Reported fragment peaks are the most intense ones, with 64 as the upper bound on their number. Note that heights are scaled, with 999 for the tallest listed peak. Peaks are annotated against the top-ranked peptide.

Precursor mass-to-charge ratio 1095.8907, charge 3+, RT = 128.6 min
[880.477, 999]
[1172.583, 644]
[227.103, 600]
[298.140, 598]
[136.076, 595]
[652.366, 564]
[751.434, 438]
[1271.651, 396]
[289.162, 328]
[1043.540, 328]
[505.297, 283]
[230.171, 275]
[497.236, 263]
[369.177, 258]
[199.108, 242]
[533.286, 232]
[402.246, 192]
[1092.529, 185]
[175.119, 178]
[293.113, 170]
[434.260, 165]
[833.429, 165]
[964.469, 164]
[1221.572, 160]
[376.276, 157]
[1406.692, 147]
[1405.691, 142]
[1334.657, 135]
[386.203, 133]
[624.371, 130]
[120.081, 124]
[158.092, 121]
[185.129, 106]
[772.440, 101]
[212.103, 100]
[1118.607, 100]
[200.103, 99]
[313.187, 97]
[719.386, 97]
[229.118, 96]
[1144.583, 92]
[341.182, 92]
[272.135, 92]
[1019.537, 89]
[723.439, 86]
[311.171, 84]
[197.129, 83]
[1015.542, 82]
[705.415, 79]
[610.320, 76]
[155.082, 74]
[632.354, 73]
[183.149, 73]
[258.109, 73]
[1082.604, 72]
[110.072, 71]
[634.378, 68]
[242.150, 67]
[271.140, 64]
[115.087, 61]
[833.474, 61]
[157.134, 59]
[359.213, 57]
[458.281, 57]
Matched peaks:
* 175.119 = y1
* 289.162 = y3
* 402.246 = y4
* 533.286 = y5
* 632.354 = y6
* 719.386 = y7
* 833.429 = y8
* 964.469 = y9
* 1092.529 = y10
* 1221.572 = y11
* 1334.657 = y12
* 1405.691 = y13
* 434.260 = b2
* 505.297 = b3
* 652.366 = b4
* 751.434 = b5
* 880.477 = b6
* 1043.540 = b7
* 1172.583 = b8
* 1271.651 = b9
* 158.092 = y1-NH3
* 272.135 = y3-NH3
* 624.371 = a4
* 723.439 = a5
* 1015.542 = a7
* 1144.583 = a8
* 157.134 = LA-CO internal
* 185.129 = LA internal
* 197.129 = VP internal
* 199.108 = PE-CO internal
* 200.103 = AQ internal
* 227.103 = PE internal
* 229.118 = VE internal
* 242.150 = QL internal
* 258.109 = EQ internal
* 271.140 = AAQ internal
* 293.113 = EY internal
* 298.140 = PEA internal
* 313.187 = AQL internal
* 369.177 = PEAA internal
* 497.236 = PEAAQ internal
* 610.320 = PEAAQL internal
* 120.081 = immonium F
* 136.076 = immonium Y
* 230.171 = whole tag
* 1406.692 = y13 isotope
Best hit: [TMT6plex]-GFAFVEYEVPEAAQLALEQMNSVMLGGR (firm)
Mods: a TMT 6/10/11-plex tag on the N-terminus; Chemical formula: C144[13C]4H230N35[15N]O44S2; Theoretical neutral mass: 3284.6413 Da; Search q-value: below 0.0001; Organism: Homo sapiens

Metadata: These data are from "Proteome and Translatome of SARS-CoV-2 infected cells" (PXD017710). Sample source (organism): Homo sapiens. Enzyme: trypsin. The instrument in this experiment was Q Exactive HF; ions were fragmented by HCD.